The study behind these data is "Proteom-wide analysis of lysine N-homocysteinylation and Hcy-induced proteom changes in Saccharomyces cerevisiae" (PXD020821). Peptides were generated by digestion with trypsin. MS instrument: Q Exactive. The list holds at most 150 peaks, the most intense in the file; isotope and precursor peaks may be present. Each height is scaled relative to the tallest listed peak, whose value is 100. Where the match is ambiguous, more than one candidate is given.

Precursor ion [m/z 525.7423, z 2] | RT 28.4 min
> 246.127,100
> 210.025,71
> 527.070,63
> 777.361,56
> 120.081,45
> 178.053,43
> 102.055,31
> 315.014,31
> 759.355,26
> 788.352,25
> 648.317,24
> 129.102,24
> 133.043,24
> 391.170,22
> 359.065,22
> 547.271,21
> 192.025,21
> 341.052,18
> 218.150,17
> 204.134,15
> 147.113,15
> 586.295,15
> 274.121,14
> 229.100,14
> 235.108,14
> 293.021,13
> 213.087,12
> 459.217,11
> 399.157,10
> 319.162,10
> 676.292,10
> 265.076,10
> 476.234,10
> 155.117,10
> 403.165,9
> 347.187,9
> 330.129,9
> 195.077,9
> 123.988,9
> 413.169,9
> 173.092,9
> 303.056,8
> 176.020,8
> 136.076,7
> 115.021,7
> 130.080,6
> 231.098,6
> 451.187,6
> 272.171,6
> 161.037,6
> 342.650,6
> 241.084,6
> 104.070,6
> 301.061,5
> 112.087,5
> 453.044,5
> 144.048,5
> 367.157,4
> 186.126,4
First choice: C[Carbamidomethyl]LETAEEAK
Match confidence: near certain
Alternative assignments: none close
Modified residues: carbamidomethylation on C1; Calculated monoisotopic mass: 1049.4699 Da; Error: +0.1 ppm; Intensity explained: 37%; Measured neutral mass: 1049.470 Da; Specificity: one end was not made by the enzyme; Order taken from the database: C1-L2
Peak identities: 102.055 = immonium E | 129.102 = y1-H2O | 133.043 = a1 | 147.113 = y1 | 218.150 = y2 | 246.127 = a2 | 274.121 = b2 | 330.129 = AEE internal | 403.165 = b3 | 476.234 = y4 | 547.271 = y5 | 648.317 = y6 | 759.355 = y7-H2O | 777.361 = y7